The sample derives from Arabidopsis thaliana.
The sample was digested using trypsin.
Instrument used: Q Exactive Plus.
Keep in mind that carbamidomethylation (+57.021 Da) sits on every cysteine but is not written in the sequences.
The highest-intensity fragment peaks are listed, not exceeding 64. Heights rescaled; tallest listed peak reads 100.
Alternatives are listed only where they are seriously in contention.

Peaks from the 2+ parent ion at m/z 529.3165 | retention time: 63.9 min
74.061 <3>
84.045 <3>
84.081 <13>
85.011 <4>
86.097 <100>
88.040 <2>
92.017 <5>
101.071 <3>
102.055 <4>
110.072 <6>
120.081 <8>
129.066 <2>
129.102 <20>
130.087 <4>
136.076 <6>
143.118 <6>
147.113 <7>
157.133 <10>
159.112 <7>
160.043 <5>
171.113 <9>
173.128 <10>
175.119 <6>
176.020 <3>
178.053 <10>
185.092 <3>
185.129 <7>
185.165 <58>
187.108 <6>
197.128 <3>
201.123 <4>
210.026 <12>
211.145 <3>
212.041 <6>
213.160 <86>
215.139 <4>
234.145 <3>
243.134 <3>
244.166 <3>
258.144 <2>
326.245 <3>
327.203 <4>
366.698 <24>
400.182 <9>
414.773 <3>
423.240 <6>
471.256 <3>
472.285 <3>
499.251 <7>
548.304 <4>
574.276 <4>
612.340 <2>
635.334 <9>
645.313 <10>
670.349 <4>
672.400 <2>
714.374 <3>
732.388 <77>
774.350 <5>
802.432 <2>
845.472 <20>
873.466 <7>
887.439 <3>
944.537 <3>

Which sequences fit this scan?
* IVIPSSQVSK (99%)

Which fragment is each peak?
imm(Q-NH3) (84.045), imm(K-NH3) (84.081), imm(L/I) (86.097), imm(Q) (101.071), y(1)-H2O (129.102), y(1)-NH3 (130.087), y(1) (147.113), int(VS-CO) (159.112), int(PS) (185.092), a(2) (185.165), int(VS) (187.108), int(IP) (211.145), b(2) (213.160), y(2) (234.145), b(3) (326.245), y(7)(2+) (366.698), int(PSSQ) (400.182), y(8)(2+) (423.240), int(PSSQV) (499.251), y(5) (548.304), y(6) (635.334), y(7)-H2O (714.374), y(7) (732.388), y(8) (845.472), y(9) (944.537)

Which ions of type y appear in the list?
y1, y2, y5, y6, y7, y8 and y9.

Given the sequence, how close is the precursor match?
Calculated m/z 529.3162 implies an error of +0.5 ppm.

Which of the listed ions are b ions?
b2 and b3.